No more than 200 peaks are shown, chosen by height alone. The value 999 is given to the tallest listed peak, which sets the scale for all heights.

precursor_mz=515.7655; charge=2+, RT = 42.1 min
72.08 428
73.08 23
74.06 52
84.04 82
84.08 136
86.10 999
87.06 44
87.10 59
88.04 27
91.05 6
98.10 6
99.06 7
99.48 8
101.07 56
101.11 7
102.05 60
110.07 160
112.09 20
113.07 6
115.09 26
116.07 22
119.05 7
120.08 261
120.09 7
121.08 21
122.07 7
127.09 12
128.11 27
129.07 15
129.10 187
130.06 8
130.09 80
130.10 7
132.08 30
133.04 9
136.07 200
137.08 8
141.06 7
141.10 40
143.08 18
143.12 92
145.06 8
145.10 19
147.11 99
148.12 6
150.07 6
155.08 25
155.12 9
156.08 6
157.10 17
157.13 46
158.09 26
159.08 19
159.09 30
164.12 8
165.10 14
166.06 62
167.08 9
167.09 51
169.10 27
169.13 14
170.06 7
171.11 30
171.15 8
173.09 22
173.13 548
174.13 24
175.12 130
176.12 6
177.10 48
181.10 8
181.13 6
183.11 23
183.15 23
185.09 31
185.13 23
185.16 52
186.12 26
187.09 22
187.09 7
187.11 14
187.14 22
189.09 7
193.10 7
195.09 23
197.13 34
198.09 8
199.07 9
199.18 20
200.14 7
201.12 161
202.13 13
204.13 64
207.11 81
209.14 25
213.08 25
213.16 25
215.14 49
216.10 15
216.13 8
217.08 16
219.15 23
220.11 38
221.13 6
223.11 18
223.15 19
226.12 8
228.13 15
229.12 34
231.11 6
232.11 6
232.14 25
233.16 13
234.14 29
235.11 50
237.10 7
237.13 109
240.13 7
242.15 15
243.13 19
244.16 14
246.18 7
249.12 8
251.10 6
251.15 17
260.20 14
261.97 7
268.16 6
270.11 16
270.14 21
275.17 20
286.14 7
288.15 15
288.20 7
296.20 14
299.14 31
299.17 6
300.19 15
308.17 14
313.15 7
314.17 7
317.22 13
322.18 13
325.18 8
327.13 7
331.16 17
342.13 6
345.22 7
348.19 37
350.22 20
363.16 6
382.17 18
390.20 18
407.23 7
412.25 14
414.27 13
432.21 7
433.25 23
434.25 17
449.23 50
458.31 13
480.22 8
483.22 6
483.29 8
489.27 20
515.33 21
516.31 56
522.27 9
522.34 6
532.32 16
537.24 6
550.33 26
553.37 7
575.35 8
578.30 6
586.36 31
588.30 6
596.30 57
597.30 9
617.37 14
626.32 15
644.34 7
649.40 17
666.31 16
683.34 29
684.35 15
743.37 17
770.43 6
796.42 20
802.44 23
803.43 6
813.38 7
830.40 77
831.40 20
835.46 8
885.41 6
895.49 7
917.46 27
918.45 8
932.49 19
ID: SISFFTNSK
How sure: 99%
Could also be: none found
Elemental formula: C47H71N11O15 | Precursor error: +3.2 ppm | Share of listed intensity explained: 47% | Protein: Ribosomal protein S3 (rps3, F1DGP8) | Location: 198-206 | Taxon: Phaeodactylum tricornutum | Precursor neutral mass: 1029.516 Da
What each peak is:
74.06,imm. T
84.08,imm. K-NH3
86.10,imm. L/I
87.06,imm. N
87.10,imm. L/I iso1
101.11,imm. K
120.08,imm. F
121.08,imm. F iso1
129.10,y1-H2O
130.09,y1-NH3
130.10,y1-H2O iso1
147.11,y1
148.12,y1 iso1
173.13,a2
174.13,a2 iso1
183.11,b2-H2O
198.09,TN-H2O internal
201.12,b2
202.13,b2 iso1
207.11,SF-CO internal
216.10,TN internal
216.13,y2-H2O
221.13,FT-CO internal
231.11,FT-H2O internal
234.14,y2
235.11,SF internal
249.12,FT internal
270.14,b3-H2O
288.15,b3
331.16,y3-NH3
348.19,y3
363.16,FTN internal
382.17,SFF internal
432.21,y4-NH3
449.23,y4
483.22,SFFT internal
596.30,y5
597.30,y5 iso1
683.34,b6
684.35,b6 iso1
743.37,y6
813.38,y7-NH3
830.40,y7
831.40,y7 iso1

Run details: Sampled organism(s): Phaeodactylum tricornutum. Experimental condition: material: cells. The digest was prepared with trypsin. Measured on Q Exactive Plus.